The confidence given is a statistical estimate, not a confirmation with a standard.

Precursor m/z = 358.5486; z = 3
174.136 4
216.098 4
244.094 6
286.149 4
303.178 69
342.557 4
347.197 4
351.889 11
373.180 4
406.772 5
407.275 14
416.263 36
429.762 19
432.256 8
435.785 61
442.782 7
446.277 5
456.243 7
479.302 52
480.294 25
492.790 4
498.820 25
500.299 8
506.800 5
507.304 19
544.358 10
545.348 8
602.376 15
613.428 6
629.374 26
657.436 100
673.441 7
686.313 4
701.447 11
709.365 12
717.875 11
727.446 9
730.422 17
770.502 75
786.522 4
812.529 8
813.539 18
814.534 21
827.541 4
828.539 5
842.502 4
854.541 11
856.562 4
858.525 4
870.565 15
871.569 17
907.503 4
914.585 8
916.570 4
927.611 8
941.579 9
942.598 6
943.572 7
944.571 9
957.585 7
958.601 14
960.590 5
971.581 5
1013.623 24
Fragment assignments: 629.374 is c5+, 480.294 is y8++, 814.534 is z7+, 429.762 is c7++, 730.422 is c6+, 602.376 is z5+, 701.447 is z6+, 941.579 is y8-H2O+, 812.529 is y7-H2O+, 943.572 is z8+, 456.243 is b4+, 244.094 is b2+, 406.772 is y7-H2O++, 446.277 is z4+, 216.098 is a2+, 858.525 is c7+
First choice: NELVRTKTL [0.99]
Modified residues: none
Formula: C46H84N14O15
Calculated monoisotopic mass: 1072.6241 Da
Mass error: -0.1 ppm
Matched intensity: 20%
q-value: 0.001
Protein: Small ribosomal subunit protein eS8 (RPS8, P62241)
Observed mass: 1072.624 Da

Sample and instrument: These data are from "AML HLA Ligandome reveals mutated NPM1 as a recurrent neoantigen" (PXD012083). The sample was prepared from Homo sapiens. Cell lysis, HLA class I capture with W6/32 or HLA-DR capture with L243 on Protein A Sepharose, acetic acid elution, MWCO filtration, C18 StageTip desalting; nanoLC-MS/MS on in-house C18 columns, Orbitrap Elite (patients) or Fusion Lumos (cell lines). The sample: clinical group: acute myeloid leukemia; extract: HLA-bound peptides (immunoprecipitation). Protease: none. Ion dissociation was performed by EThcD.